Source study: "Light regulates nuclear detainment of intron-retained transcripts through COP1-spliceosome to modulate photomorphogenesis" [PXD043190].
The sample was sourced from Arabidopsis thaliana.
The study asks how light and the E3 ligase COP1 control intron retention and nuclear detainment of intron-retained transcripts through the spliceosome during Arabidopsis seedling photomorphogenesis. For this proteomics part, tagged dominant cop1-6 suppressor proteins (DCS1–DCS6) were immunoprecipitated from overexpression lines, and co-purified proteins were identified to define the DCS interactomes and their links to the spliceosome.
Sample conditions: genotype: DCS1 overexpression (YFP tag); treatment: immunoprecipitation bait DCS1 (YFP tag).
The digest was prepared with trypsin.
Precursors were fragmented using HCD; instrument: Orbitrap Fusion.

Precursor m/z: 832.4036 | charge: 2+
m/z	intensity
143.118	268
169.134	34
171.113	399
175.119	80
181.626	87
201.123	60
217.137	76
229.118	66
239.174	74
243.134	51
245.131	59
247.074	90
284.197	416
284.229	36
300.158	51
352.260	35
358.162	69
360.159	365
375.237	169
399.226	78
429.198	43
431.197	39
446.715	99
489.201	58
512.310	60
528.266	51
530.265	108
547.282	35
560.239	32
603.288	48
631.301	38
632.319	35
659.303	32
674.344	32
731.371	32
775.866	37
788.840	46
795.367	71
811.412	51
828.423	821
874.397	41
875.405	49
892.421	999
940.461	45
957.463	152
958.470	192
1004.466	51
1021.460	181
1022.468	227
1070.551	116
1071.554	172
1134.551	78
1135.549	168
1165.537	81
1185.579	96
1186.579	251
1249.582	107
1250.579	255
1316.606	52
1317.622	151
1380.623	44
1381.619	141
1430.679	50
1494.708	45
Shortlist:
1) AVLMDLEPGTM[Oxidation]DSLR (0.50)
2) AVLMDLEPGTM[Oxidation]DSIR (0.50)
I/L variants: identical fragment masses.
Identified fragments under the best match: a2 (143.118); b2 (171.113); y1 (175.119); b3 (284.197); int. DLE (358.162); int. LMD (360.159); y3 (375.237); y8++ (446.715); int. MDLE (489.201); b5 (530.265); y6-CH4SO (674.344); y7-CH4SO (731.371); y7 (795.367); y8-CH4SO (828.423); y8-H2O (874.397); y8-NH3 (875.405); y8 (892.421); y9-CH4SO (957.463); y9 (1021.460); y9 isotope (1022.468); y10-CH4SO (1070.551); y10 (1134.551); y11-CH4SO (1185.579); y11 (1249.582); y12 (1380.623)